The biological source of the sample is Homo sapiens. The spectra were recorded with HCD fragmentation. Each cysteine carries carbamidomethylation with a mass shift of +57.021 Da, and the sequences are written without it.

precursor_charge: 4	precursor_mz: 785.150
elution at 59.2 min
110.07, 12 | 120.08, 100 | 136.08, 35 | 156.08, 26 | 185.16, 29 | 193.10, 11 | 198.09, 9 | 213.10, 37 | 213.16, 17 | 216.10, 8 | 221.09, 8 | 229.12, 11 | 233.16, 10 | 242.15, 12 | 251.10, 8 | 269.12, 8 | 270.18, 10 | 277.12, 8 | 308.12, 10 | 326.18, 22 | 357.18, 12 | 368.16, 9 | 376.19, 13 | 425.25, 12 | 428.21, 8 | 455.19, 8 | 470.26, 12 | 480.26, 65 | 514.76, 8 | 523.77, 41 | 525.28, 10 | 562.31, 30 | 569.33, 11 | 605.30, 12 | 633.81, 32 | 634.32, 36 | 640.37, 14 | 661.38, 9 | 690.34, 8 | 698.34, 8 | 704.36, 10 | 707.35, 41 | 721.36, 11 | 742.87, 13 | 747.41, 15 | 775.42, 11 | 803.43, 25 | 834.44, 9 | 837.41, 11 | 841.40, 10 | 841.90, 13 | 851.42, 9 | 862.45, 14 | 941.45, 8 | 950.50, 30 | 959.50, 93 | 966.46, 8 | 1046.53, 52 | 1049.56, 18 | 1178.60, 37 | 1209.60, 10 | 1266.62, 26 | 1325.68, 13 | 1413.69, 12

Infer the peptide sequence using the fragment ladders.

The neutral mass is 3136.571 Da for the 4+ precursor at m/z 785.150.

Start at 19.018 (water plus a proton) and follow the y series from the C-terminus:
y1 156.08: +137.06 = H
y2 213.10: +57.02 = G
y3 326.18: +113.08 = L/I
y4 425.25: +99.07 = V
y5 562.31: +137.06 = H
y6 661.38: +99.07 = V
y7 775.42: +114.04 = N
y8 862.45: +87.03 = S
y9 959.50: +97.05 = P
y10 1046.53: +87.03 = S
y11 1209.60: +163.07 = Y
y12 1266.62: +57.02 = G
y13 1413.69: +147.07 = F
From the last y ion to the whole peptide (MH+): 1723.89 = a gap, not read here

b ladder, starting at 1.007 for a proton, read from the N-terminus:
b2 213.16: +212.15 = a gap, perhaps L/I + V
b3 270.18: +57.02 = G
b5 470.26: +200.08 = a gap, perhaps A + E
b6 569.33: +99.07 = V
b7 640.37: +71.04 = A
b8 803.43: +163.06 = Y
b9 950.50: +147.07 = F
b10 1049.56: +99.06 = V
b11 1178.60: +129.04 = E
b12 1325.68: +147.08 = F

Joining the ladders at b 1325.68 and y 1413.69: 399.22 = a gap, not read here

So far the sequence reads (212.15 Da)G(200.08 Da)VAYFVEF(399.22 Da)FGYSPSNVHVLGH, with masses in place of the unread parts. Each L may be isoleucine.

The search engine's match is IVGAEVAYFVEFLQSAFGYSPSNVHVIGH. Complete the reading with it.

IV accounts for the 212.15 gap (calc. 212.152).
AE accounts for the 200.08 gap (calc. 200.080).
LQSA accounts for the 399.22 gap (calc. 399.212).
The whole peptide comes to 3136.566 Da, against 3136.571 measured.

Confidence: 99%
Interpreted peaks: y1 = 156.08, y2 = 213.10, y3 = 326.18, y4 = 425.25, y5 = 562.31, y6 = 661.38, y7 = 775.42, y8 = 862.45, y9 = 959.50, y9++ = 480.26, y10 = 1046.53, y10++ = 523.77, y11 = 1209.60, y11++ = 605.30, y12 = 1266.62, y12++ = 633.81, y13 = 1413.69, y13++ = 707.35, y14++ = 742.87, b2 = 213.16, b3 = 270.18, b5 = 470.26, b6 = 569.33, b7 = 640.37, b8 = 803.43, b9 = 950.50, b10 = 1049.56, b11 = 1178.60, b12 = 1325.68, y10-H2O++ = 514.76, y13-H2O++ = 698.34, y16-H2O++ = 841.40, y16-NH3++ = 841.90, a2 = 185.16, internal GY-CO = 193.10, internal QS-H2O = 198.09, internal QS = 216.10, internal GY = 221.09, internal EV = 229.12, internal LQ = 242.15, internal YS = 251.10, internal EF = 277.12, internal GYS = 308.12, internal VGAE = 357.18, internal FGY = 368.16, internal FVE = 376.19, internal FGYS = 455.19, immonium H = 110.07, immonium F = 120.08, immonium Y = 136.08, y12++ iso1 = 634.32